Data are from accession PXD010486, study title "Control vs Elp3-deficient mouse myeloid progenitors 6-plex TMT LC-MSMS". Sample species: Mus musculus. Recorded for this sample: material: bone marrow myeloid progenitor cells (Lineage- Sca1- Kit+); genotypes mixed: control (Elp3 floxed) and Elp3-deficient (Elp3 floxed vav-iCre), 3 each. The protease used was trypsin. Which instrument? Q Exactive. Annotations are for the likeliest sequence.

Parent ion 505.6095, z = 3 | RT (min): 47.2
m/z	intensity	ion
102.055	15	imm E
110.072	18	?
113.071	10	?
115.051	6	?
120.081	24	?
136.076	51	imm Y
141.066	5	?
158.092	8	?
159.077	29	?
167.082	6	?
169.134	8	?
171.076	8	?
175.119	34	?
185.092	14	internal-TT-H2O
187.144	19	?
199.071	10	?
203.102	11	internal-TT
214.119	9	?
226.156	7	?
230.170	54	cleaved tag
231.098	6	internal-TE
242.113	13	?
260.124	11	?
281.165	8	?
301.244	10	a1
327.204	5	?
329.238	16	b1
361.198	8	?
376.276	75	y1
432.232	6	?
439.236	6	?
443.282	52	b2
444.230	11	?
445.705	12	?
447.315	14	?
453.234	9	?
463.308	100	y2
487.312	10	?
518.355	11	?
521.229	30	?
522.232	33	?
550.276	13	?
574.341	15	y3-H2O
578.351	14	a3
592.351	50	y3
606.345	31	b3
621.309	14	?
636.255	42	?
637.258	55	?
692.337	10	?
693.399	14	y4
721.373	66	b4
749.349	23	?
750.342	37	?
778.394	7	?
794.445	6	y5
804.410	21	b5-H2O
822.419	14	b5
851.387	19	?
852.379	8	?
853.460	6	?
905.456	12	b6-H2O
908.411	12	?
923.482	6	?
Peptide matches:
1. [TMT6plex]-VNYDTTESK[TMT6plex] - 99%
Modified residues: a TMT 6/10/11-plex tag on the N-terminus and a TMT 6/10/11-plex tag on K9
Formula: C60[13C]8H109N13[15N]2O23
Monoisotopic mass: 1513.8030 Da
Precursor mass error: +2.4 ppm
Explained intensity: 50%
Backbone bonds with an ion: 8 of 8
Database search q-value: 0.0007
Source protein: U1 small nuclear ribonucleoprotein 70 kDa (Snrnp70, Q62376)
Position in protein: 110-118
Residues the ladder does not order: none